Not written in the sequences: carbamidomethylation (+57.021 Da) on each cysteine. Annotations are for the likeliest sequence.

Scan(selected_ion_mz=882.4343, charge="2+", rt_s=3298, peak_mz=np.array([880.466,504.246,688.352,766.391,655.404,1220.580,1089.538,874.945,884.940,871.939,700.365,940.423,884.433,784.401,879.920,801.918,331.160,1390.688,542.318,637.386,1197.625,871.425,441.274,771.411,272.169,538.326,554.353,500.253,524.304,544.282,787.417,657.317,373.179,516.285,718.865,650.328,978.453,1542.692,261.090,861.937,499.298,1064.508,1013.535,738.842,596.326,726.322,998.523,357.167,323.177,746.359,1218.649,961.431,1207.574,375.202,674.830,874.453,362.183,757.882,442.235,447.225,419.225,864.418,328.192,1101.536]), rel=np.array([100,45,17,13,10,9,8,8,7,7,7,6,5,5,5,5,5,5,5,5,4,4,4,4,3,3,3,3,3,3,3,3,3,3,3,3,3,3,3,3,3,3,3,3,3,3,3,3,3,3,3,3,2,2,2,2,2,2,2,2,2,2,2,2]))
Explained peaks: 688.35 -> y6, 787.42 -> y7 +V, 874.45 -> y8 +S, 1089.54 -> y10 +SQ, 1220.58 -> y11 +M, 1390.69 -> y13 +GL, 261.09 -> b2 +EM, 544.28 -> b5 +LGL, 657.32 -> b6-H2O, 516.29 -> a5
Leading candidate: EMLGLMSQSVPSIEDK
Confidence in the match: fairly high
Mods: none
Formula: C74H126N18O27S2
Calculated mass: 1762.8481 Da
Precursor error: +3.4 ppm
Intensity explained: 14%
Bonds covered: 7 of 15
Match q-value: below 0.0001
Measured neutral mass: 1762.854 Da

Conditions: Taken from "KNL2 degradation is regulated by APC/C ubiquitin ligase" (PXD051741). The sample derives from Arabidopsis thaliana. Sample conditions: extract: IgG bead affinity purification, in-gel tryptic digest. Digested with trypsin. Instrument used: maXis.